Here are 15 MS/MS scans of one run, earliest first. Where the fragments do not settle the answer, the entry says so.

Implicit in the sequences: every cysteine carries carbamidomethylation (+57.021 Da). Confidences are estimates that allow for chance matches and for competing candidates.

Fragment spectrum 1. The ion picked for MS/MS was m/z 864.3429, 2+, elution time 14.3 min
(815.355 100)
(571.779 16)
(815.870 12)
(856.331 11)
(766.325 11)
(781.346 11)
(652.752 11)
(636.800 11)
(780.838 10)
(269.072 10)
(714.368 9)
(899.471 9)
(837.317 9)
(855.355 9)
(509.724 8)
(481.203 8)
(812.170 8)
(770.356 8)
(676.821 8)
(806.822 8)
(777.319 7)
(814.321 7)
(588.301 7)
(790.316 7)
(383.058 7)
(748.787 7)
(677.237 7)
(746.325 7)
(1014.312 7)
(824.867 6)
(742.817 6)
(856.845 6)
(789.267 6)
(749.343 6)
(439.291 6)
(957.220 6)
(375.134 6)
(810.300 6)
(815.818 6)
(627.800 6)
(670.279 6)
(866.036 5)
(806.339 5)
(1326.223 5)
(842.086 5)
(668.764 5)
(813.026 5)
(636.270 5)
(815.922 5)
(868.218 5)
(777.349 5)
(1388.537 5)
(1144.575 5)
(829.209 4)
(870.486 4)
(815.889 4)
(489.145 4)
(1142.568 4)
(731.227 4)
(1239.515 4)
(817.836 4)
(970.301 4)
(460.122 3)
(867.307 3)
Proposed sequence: S[Phospho]CEENEGKPQNMPK
Confidence: 90%
Modifications: phosphorylation on S1
Bonds covered: 5 of 13
Interpreted peaks:
- y10^2+, 571.779
- y11-NH3^2+, 627.800
- b11^2+, 677.237
- y6, 714.368
- b6-H3PO4, 731.227
- y13^2+, 780.838
- y13^2+ M+1, 781.346
- b6-NH3, 812.170
- precursor-H3PO4^2+, 815.355
- b6, 829.209
- b7-H2O, 868.218
- y8, 899.471
- b8, 1014.312
- y10, 1142.568

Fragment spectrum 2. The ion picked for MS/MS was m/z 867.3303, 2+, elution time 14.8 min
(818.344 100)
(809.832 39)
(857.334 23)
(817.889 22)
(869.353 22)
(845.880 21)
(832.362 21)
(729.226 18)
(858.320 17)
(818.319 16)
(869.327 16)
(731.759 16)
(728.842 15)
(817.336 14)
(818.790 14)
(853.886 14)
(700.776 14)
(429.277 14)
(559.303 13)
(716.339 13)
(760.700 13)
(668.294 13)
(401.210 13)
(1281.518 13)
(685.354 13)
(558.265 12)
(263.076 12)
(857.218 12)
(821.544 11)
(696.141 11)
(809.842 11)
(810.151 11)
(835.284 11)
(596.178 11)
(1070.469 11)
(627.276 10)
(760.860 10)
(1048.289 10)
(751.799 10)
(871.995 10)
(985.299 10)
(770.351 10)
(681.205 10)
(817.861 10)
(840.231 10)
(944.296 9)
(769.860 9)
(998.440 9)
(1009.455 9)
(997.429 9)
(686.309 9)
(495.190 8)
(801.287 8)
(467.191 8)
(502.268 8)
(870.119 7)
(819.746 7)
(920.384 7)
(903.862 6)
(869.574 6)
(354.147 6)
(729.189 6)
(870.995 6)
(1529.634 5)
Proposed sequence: HSNSS[Phospho]SGS[Phospho]LTNTPER
Confidence: 10%
Alternative assignments: HSNS[Phospho]SSGS[Phospho]LTNTPER (10%); HS[Phospho]NSSSGS[Phospho]LTNTPER (10%); HSNSSS[Phospho]GS[Phospho]LTNTPER (5%)
Interpreted peaks under the best match:
- y3, 401.210
- b5-H3PO4, 495.190
- y4, 502.268
- precursor-H3PO4^2+, 818.344
- precursor-H2O^2+, 858.320
- y8, 997.429
- y8 M+1, 998.440

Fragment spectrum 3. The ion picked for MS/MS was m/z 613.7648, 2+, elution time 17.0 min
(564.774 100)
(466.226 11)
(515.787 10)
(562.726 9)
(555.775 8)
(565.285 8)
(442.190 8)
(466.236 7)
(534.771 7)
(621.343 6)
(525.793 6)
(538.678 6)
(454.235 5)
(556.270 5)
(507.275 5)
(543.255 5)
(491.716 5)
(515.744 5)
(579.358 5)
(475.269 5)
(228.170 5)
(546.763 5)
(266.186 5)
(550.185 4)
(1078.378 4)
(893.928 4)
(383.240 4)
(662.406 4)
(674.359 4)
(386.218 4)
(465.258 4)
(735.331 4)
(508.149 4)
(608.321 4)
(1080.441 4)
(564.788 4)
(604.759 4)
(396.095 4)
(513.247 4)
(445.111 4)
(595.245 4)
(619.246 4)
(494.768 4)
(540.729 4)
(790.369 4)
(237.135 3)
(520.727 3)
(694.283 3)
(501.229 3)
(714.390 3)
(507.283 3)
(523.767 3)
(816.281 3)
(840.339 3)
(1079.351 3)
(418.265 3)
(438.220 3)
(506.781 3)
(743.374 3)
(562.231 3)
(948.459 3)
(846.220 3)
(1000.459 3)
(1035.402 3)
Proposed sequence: T[Phospho]PTST[Phospho]PVHVK
Confidence: 80%
Alternative assignments: T[Phospho]PTS[Phospho]TPVHVK (10%)
Interpreted peaks under the best match:
- y2-H2O, 228.170
- y3, 383.240
- b8-H3PO4^2+, 442.190
- y8-NH3^2+, 466.226
- b9-H3PO4^2+, 491.716
- b5-H3PO4, 550.185
- precursor-H3PO4^2+, 564.774
- y5, 579.358
- precursor-H2O^2+, 604.759
- y6-H3PO4, 662.406
- y8, 948.459

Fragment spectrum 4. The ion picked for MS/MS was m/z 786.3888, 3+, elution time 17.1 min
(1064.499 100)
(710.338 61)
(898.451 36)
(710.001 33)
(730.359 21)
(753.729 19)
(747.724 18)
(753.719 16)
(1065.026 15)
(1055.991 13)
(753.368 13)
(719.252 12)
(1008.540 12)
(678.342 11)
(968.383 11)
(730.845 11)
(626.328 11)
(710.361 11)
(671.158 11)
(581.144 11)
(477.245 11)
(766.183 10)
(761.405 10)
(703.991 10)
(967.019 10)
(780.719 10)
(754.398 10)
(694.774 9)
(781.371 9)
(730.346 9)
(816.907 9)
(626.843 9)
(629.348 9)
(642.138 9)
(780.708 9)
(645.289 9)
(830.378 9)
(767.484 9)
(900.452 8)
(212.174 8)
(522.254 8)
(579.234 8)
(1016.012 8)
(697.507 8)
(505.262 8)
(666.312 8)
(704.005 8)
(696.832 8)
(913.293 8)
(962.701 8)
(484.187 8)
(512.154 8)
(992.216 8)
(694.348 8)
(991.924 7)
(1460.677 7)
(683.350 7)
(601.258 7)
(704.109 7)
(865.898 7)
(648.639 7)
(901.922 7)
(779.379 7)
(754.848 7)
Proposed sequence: TKPTQAAGPSS[Phospho]PQKPPTPEETK
Confidence: 70%
Alternative assignments: TKPTQAAGPS[Phospho]SPQKPPTPEETK (20%)
Interpreted peaks under the best match:
- y9-NH3^2+, 505.262
- PPTPE internal, 522.254
- y11^2+, 626.328
- y20^3+, 710.001
- y20^3+ M+1, 710.338
- b14^2+, 730.346
- b14^2+ M+1, 730.845
- precursor-H3PO4^3+, 753.729
- precursor-NH3^3+, 780.708
- y16-H3PO4^2+, 816.907
- y15^2+, 830.378
- y16^2+, 865.898
- y8, 898.451
- y9-H2O, 1008.540
- y20-NH3^2+, 1055.991
- y20^2+, 1064.499

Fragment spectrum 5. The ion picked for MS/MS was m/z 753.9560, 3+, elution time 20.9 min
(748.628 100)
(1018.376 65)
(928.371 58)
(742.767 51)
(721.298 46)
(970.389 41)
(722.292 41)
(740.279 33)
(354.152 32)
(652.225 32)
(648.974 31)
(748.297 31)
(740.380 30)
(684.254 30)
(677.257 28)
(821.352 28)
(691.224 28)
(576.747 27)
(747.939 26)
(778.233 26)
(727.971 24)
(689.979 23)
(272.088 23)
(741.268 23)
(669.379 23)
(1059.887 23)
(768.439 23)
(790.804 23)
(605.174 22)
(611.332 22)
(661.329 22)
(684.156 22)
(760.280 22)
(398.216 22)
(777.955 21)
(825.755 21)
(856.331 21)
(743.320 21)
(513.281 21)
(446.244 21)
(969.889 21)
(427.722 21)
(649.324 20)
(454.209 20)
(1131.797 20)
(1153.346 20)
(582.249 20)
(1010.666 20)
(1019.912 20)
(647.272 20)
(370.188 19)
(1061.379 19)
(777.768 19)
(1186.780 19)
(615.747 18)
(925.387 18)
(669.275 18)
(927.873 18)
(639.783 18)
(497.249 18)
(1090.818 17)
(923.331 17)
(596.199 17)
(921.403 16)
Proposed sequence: S[Phospho]HTPSFTSCSSSHS[Phospho]PPGPSR
Confidence: 10%
Alternative assignments: SHTPSFTSCSS[Phospho]SHS[Phospho]PPGPSR (5%); SHTPSFTSCSSS[Phospho]HS[Phospho]PPGPSR (5%); SHT[Phospho]PSFTSCSSSHS[Phospho]PPGPSR (5%)
Interpreted peaks under the best match:
- y4-H2O, 398.216
- y5, 513.281
- precursor-H3PO4^3+, 721.298
- precursor-H2O^3+, 747.939
- b14^2+, 825.755
- y17^2+, 927.873
- y18-NH3^2+, 969.889
- y18-NH3^2+ M+1, 970.389

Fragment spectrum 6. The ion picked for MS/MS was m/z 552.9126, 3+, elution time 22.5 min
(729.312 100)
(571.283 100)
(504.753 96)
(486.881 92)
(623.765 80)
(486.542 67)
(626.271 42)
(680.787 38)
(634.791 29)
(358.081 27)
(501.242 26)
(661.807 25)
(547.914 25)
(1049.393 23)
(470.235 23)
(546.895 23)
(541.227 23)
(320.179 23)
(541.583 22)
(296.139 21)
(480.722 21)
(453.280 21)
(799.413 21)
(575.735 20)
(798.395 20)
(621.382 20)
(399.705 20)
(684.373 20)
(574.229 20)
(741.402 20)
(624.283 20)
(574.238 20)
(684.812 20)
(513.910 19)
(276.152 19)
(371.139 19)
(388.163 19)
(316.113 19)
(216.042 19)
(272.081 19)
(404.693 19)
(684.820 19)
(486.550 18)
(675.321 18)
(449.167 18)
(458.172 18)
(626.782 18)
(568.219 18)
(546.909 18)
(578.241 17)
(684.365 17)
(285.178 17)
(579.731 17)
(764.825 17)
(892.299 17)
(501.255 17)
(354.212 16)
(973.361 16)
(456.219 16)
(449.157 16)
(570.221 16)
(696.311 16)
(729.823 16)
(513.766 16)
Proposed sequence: GAAPNVVY[Phospho]TY[Phospho]TGKR
Confidence: 70%
Alternative assignments: CQVIY[Phospho]NGGITGHEK at M+1 (10%)
Interpreted peaks under the best match:
- imm Y(ph), 216.042
- y11^3+, 486.542
- y11^3+ M+1, 486.881
- precursor-H2O^3+, 546.909
- y8^2+, 574.229
- y9^2+, 623.765
- y10^2+, 680.787
- y11^2+, 729.312
- y12^2+, 764.825

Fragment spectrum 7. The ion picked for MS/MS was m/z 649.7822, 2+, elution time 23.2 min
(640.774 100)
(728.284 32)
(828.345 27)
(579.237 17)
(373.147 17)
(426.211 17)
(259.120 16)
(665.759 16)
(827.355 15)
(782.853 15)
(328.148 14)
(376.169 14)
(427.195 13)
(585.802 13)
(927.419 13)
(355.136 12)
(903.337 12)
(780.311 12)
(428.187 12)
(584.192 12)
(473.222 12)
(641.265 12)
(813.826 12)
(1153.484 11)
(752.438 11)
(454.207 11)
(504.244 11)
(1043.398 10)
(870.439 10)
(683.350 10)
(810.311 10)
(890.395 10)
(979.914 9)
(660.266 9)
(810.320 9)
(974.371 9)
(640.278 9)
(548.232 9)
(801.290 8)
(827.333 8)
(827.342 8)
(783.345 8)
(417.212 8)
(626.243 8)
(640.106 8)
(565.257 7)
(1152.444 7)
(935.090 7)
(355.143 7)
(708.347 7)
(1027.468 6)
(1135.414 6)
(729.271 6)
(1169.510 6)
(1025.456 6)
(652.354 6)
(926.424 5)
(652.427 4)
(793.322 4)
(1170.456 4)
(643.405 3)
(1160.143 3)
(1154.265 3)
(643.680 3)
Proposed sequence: EGWVVHY[Phospho]SNK
Confidence: 98%
Modifications: phosphorylation on Y7
Bonds covered: 6 of 9
Interpreted peaks:
- b3-H2O, 355.143
- b3, 373.147
- b4-H2O, 454.207
- y8-NH3^2+, 548.232
- precursor-H2O^2+, 640.774
- precursor-NH3^2+, 641.265
- b6, 708.347
- y5, 728.284
- y6-NH3, 810.320
- y6, 827.342
- y7, 926.424
- b9-NH3, 1135.414
- b9, 1152.444
- y9, 1169.510

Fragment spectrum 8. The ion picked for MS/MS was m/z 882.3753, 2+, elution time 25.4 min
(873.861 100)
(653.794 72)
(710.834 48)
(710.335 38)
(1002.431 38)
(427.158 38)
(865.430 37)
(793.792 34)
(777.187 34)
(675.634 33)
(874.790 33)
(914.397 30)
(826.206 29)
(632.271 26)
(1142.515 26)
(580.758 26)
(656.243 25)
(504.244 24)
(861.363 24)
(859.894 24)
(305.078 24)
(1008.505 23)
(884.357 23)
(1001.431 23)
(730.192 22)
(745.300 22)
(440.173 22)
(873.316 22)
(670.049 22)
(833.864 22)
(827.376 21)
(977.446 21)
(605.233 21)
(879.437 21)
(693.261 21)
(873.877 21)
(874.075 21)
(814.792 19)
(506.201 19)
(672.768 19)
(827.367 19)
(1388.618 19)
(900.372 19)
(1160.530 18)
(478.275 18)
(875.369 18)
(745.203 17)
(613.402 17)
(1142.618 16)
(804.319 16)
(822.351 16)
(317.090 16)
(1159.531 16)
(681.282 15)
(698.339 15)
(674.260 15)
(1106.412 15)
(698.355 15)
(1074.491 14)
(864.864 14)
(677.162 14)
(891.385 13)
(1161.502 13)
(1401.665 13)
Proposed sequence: YT[Phospho]LFSASSEGQNHSR
Confidence: 85%
Alternative assignments: Y[Phospho]TLFSASSEGQNHSR (10%)
Modifications: phosphorylation on T2
Bonds covered: 7 of 14
Interpreted peaks under the best match:
- a2, 317.090
- b4, 605.233
- y12^2+, 653.794
- b5-H2O, 674.260
- y6, 698.339
- y13^2+, 710.335
- y13^2+ M+1, 710.834
- b6-H2O, 745.300
- y7, 827.376
- precursor-NH3^2+, 873.861
- y8, 914.397
- y9, 1001.431
- y11, 1159.531
- y11 M+1, 1160.530
- y13-H2O, 1401.665

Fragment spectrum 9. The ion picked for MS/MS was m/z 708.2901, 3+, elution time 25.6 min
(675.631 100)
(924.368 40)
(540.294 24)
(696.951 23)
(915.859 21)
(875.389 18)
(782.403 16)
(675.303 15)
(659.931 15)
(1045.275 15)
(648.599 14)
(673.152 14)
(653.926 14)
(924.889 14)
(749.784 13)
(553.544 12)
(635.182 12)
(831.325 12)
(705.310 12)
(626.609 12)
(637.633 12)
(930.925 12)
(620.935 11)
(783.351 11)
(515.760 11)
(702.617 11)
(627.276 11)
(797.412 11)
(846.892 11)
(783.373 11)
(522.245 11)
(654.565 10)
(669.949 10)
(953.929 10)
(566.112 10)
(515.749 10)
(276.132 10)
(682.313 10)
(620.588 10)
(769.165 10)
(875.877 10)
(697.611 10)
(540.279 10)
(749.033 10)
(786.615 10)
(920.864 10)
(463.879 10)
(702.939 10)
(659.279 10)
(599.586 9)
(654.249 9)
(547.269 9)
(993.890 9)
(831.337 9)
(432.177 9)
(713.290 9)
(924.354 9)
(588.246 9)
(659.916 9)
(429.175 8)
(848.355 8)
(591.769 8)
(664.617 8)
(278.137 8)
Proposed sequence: FQGEY[Phospho]GS[Phospho]DPEERPPNLK
Confidence: 60%
Interpreted peaks:
- b2, 276.132
- y9^2+, 540.294
- precursor-H3PO4^3+, 675.631
- precursor-NH3^3+, 702.617
- y13^2+, 831.337
- y15-H3PO4^2+, 875.389
- y15-NH3^2+, 915.859
- y15^2+, 924.368

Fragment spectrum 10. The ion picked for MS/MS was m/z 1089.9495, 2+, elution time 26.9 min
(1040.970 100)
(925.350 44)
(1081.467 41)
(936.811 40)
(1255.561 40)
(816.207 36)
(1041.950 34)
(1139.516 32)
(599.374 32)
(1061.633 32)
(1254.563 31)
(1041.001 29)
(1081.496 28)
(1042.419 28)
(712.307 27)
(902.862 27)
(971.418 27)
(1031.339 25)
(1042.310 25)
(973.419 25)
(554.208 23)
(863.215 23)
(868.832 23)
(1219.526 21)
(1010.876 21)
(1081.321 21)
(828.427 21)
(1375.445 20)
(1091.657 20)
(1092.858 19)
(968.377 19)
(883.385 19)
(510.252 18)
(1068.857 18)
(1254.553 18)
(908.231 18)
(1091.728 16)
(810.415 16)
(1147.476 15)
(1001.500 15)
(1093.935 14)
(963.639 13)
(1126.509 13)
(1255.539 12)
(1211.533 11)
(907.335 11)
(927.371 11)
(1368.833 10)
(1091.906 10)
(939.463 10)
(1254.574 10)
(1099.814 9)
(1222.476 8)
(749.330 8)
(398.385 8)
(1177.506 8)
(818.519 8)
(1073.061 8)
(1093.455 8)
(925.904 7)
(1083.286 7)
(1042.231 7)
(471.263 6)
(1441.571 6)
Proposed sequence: THSVNGITEEADPTIY[Phospho]S[Phospho]GK
Confidence: 60%
Alternative assignments: THSVNGITEEADPT[Phospho]IY[Phospho]SGK (20%); THSVNGITEEADPT[Phospho]IYS[Phospho]GK (10%)
Interpreted peaks under the best match:
- b8, 810.415
- y15-H2O^2+, 868.832
- y7-H2O, 907.335
- y7, 925.350
- y16^2+, 927.371
- b9, 939.463
- precursor-H3PO4^2+, 1040.970
- b11, 1139.516
- b12, 1254.563
- b12 M+1, 1255.561

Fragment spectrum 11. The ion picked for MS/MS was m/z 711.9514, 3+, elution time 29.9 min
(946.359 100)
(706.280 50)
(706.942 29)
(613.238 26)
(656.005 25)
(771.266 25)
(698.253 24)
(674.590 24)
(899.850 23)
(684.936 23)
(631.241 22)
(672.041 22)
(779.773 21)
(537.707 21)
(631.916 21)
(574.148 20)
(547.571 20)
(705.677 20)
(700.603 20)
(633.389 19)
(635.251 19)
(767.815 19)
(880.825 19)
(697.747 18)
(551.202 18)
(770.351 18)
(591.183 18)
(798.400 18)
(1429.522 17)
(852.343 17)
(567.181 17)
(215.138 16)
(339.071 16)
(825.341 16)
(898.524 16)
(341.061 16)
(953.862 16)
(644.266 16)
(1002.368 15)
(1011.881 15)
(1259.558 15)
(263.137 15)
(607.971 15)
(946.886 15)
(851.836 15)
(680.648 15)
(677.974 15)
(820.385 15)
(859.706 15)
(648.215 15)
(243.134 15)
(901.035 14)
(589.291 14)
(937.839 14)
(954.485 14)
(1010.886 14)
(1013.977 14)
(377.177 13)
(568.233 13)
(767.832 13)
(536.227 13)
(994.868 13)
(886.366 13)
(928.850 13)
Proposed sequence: LEY[Phospho]NY[Phospho]NSHNVYIMADK
Confidence: 85%
Modifications: phosphorylation on Y3 and phosphorylation on Y5
Bonds covered: 7 of 15
Interpreted peaks:
- a2, 215.138
- b2, 243.134
- y10^2+, 589.291
- b8^2+, 591.183
- y14^3+, 631.241
- b9^2+, 648.215
- b10^2+, 697.747
- b10^2+ M+1, 698.253
- precursor-NH3^3+, 706.280
- y12^2+, 767.815
- y14-NH3^2+, 937.839
- y14^2+, 946.359
- y15-NH3^2+, 1002.368
- y15^2+, 1010.886

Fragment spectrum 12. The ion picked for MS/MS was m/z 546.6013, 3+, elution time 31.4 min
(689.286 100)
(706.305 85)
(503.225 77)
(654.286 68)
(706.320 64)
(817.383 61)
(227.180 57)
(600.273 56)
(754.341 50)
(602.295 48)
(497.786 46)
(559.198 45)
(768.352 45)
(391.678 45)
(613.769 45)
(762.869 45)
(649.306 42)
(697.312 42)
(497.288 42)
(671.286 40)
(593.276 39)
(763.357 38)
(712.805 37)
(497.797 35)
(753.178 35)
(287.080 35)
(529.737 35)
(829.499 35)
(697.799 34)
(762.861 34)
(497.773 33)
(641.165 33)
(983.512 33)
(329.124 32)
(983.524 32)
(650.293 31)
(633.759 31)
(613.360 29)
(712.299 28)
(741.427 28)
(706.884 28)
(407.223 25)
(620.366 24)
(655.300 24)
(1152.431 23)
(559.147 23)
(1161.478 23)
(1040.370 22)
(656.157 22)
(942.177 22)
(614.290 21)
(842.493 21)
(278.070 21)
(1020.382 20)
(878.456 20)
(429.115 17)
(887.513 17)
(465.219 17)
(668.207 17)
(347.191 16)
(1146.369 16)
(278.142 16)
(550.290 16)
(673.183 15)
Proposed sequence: LLNAY[Phospho]DEHQTLLK
Confidence: 90%
Modifications: phosphorylation on Y5
Bonds covered: 5 of 12
Interpreted peaks:
- b2, 227.180
- y9^2+, 613.769
- y10^2+, 649.306
- y11-H2O^2+, 697.312
- y11-NH3^2+, 697.799
- y11^2+, 706.320
- y12-NH3^2+, 754.341
- y12^2+, 762.861
- y12^2+ M+1, 763.357
- y8, 983.512

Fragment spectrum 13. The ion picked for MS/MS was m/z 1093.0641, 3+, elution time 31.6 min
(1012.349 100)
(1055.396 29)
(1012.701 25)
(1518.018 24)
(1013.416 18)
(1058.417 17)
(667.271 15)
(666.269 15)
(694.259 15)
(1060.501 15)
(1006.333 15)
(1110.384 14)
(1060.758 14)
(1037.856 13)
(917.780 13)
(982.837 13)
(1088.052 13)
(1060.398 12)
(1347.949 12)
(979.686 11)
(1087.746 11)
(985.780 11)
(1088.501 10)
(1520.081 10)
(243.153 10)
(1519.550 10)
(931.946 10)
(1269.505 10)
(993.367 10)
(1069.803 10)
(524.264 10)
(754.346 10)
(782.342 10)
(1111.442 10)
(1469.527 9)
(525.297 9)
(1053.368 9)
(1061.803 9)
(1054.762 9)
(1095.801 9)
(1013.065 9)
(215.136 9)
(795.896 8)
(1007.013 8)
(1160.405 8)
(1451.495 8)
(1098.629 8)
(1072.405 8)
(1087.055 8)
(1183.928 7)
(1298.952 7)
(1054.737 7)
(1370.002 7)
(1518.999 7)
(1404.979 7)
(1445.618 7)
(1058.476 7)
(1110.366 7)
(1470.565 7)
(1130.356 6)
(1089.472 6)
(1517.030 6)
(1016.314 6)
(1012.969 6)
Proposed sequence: EIPEDVDMEEEKES[Phospho]EDS[Phospho]DEENDFTEK
Confidence: 45%
Alternative assignments: EIPEDVDMEEEKESEDS[Phospho]DEENDFT[Phospho]EK (10%); GGMNDDEDFY[Phospho]DEDMGDGGGGSYRSRDHDK (5%)
Interpreted peaks under the best match:
- a2, 215.136
- y4, 524.264
- y24^3+, 1012.349
- b9, 1058.417
- precursor-H3PO4^3+, 1060.398
- precursor-H2O^3+, 1087.055
- y17^2+, 1110.366
- y22^2+, 1404.979
- y23^2+, 1469.527
- b25-H3PO4^2+, 1517.030
- y24^2+, 1518.018

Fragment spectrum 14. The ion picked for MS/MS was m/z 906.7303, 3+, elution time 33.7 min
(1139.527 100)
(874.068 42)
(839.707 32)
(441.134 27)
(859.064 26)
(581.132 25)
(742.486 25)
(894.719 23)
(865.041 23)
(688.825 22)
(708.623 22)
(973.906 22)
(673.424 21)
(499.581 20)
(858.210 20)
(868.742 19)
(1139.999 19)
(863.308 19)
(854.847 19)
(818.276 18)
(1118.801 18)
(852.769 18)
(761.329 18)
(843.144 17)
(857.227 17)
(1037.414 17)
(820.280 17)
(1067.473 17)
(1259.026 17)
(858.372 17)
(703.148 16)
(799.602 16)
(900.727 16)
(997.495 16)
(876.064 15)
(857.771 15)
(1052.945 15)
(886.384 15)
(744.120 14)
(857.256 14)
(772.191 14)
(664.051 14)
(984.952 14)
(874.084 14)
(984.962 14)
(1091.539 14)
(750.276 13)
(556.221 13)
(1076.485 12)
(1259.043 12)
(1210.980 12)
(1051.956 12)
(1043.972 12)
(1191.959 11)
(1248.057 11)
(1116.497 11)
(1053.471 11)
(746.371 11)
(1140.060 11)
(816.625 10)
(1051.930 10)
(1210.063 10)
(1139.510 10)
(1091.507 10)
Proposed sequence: TTGT[Phospho]PPDSSLVTY[Phospho]ELHSRPEQDK
Confidence: 25%
Alternative assignments: T[Phospho]TGTPPDSSLVTY[Phospho]ELHSRPEQDK (15%); TT[Phospho]GTPPDSSLVTY[Phospho]ELHSRPEQDK (10%)
Interpreted peaks under the best match:
- b4, 441.134
- b7, 750.276
- precursor-H3PO4^3+, 874.068
- precursor-H2O^3+, 900.727
- b17^2+, 973.906
- y16^2+, 984.952
- b10, 1037.414
- b18^2+, 1051.956
- y9-H2O, 1091.539
- y19^2+, 1139.527

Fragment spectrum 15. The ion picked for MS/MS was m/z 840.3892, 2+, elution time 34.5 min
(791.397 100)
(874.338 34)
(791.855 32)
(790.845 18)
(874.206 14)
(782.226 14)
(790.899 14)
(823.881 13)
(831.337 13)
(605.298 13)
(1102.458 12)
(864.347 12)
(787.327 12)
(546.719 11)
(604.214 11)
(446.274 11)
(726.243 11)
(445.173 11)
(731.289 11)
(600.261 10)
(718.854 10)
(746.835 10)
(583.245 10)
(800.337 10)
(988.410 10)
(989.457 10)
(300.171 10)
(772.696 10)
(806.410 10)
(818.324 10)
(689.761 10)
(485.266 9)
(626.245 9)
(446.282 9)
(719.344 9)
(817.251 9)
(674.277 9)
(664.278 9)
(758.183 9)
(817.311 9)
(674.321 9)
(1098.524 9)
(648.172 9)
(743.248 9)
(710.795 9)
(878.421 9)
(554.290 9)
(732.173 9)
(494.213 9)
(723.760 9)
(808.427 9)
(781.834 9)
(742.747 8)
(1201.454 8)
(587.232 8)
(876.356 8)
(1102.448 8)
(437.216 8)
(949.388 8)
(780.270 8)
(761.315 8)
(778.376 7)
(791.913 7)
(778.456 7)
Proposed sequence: GLEGKS[Phospho]PDTGPDWLK
Confidence: 90%
Modifications: phosphorylation on S6
Bonds covered: 4 of 14
Interpreted peaks:
- y3, 446.274
- b5, 485.266
- b6-H3PO4, 554.290
- b13^2+, 710.795
- y13-NH3^2+, 746.835
- precursor-H3PO4^2+, 791.397
- b8, 864.347
- b11-NH3, 1102.448

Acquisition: The sample material stems from Homo sapiens. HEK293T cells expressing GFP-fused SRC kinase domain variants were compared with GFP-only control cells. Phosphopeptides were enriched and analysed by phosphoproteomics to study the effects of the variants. Recorded for this sample: strain: HEK293T; material: cell lysate; extract: TiO2 phosphopeptide enrichment. The proteins had been digested by trypsin.